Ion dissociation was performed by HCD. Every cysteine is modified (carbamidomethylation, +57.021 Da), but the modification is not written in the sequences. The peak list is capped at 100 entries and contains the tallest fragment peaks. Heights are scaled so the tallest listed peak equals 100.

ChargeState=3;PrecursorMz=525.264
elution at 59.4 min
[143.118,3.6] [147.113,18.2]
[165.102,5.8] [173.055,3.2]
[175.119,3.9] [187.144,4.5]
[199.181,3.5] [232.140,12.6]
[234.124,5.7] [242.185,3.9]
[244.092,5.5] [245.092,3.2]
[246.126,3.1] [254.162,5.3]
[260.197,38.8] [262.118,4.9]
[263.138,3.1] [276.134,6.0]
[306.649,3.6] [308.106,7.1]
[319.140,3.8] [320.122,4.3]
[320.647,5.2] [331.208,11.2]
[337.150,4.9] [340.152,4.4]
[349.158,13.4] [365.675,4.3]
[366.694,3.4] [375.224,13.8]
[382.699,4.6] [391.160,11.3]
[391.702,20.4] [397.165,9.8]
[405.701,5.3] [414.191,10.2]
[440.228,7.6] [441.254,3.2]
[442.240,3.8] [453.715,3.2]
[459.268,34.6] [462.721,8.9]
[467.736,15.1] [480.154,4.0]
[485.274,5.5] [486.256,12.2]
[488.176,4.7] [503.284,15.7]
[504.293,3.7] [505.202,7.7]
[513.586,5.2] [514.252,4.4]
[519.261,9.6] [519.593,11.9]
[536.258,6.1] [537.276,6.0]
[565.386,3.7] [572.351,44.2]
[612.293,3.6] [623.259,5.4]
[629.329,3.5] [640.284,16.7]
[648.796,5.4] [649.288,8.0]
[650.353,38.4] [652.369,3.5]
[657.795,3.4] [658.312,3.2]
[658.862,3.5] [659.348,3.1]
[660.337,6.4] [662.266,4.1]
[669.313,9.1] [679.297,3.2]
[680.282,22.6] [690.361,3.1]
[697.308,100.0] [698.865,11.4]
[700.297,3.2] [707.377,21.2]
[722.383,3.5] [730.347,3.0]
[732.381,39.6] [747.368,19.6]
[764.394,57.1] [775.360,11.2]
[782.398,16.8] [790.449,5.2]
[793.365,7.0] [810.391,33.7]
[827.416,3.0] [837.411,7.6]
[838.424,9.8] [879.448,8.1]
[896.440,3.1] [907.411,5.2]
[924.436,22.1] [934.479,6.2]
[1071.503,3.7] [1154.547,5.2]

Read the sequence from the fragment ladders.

The precursor at m/z 525.264 with charge 3+ has a neutral mass of 1572.770 Da.

y-ion ladder, read starting at the C-terminus, from H2O plus a proton (19.018):
y1 147.113: +128.095 = K
y2 260.197: +113.084 = L/I
y3 375.224: +115.027 = D
y4 503.284: +128.060 = Q
y5 650.353: +147.069 = F
y6 764.394: +114.041 = N
Intact peptide (MH+) less the final y ion: 809.38 = a gap, left open

The b ladder begins at 1.007 (a proton) and is read from the N-terminus:
b ion 414.191: +413.184 = a gap, left open
b ion 640.284: +226.093 = possibly E + P
b ion 697.308: +57.024 = G
b ion 810.391: +113.083 = L/I
b ion 924.436: +114.045 = N
b ion 1071.503: +147.067 = F

The steps fix (413.184 Da)(226.093 Da)GLNFQDLK, where a mass stands for residues that they leave open. Read L as L or I.

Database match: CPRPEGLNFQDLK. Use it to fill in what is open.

C[Carbamidomethyl]PR weighs 413.185, for the gap of 413.184.
PE weighs 226.095, for the gap of 226.093.
Calculated mass 1572.772 Da; observed 1572.770 Da.

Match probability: 0.99
Peaks accounted for:
697.308: b6
764.394: y6
260.197: y2
650.353: y5
810.391: b7
680.282: b6-NH3
924.436: b8
707.377: y12²⁺
747.368: y6-NH3
147.113: y1
782.398: a7
640.284: b5
503.284: y4
375.224: y3
349.158: b6²⁺
486.256: y4-NH3
519.593: precursor-NH3³⁺
698.865: y12-NH3²⁺
391.160: FQD internal
414.191: b3
397.165: b3-NH3
519.261: precursor-H2O³⁺
669.313: a6
462.721: b8²⁺
649.288: b11-NH3²⁺
505.202: NFQD internal
440.228: RPEG internal
793.365: b7-NH3
536.258: b9²⁺
276.134: FQ internal
537.276: PRPEG internal
234.124: NF-CO internal
485.274: y4-H2O
244.092: QD internal
648.796: b11-H2O²⁺
623.259: b5-NH3
254.162: PR internal
405.701: b7²⁺
320.647: b5²⁺
907.411: b8-NH3
262.118: NF internal
382.699: y6²⁺
340.152: b6-H2O²⁺
242.185: y2-H2O
1071.503: b9
612.293: a5
657.795: b11²⁺
679.297: b6-H2O
453.715: b8-H2O²⁺
896.440: a8